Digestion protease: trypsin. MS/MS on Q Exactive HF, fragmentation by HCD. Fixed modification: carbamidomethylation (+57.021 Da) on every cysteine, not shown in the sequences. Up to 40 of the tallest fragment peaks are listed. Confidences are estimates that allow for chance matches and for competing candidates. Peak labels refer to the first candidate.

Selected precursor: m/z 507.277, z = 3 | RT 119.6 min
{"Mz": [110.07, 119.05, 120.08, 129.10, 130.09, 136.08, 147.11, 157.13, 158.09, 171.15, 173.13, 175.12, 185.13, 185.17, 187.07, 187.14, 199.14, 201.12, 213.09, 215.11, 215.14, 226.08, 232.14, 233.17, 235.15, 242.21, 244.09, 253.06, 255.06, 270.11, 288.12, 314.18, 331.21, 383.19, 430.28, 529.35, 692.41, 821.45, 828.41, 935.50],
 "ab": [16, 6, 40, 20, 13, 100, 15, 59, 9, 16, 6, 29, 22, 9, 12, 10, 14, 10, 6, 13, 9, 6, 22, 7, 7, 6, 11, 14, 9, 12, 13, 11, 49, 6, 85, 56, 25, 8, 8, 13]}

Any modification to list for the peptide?
Modifications to report: none.

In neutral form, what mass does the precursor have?
The calculation (m/z − 1.00728) × 3 returns 1518.809 Da.

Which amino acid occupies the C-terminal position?
R = arginine.

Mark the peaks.
| m/z | ion |
|---|---|
| 136.08 | Imm-Y |
| 157.13 | a2 |
| 158.09 | y1-NH3 |
| 171.15 | internal VV-CO |
| 175.12 | y1 |
| 185.13 | b2 |
| 187.07 | internal GE |
| 187.14 | internal TL-CO |
| 199.14 | internal VV |
| 215.11 | y2-NH3 |
| 215.14 | internal TL |
| 226.08 | internal NE-H2O |
| 232.14 | y2 |
| 244.09 | internal NE |
| 270.11 | internal GET-H2O |
| 288.12 | internal GET |
| 314.18 | y3-NH3 |
| 331.21 | y3 |
| 430.28 | y4 |
| 529.35 | y5 |
| 692.41 | y6 |
| 821.45 | y7 |
| 828.41 | b8 |
| 935.50 | y8 |

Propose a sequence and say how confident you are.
{"ALGETLNEYVVVGR": "very high"}

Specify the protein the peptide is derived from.
Large ribosomal subunit protein eL20 (rpl-18A, O44480, Caenorhabditis elegans), residues 5 to 18.

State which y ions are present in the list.
y1, y2, y3, y4, y5, y6, y7 and y8.

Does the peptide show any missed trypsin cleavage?
No.

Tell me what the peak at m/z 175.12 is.
For m/z 175.12, the assignment is y1: the last residue (R), charge 1+.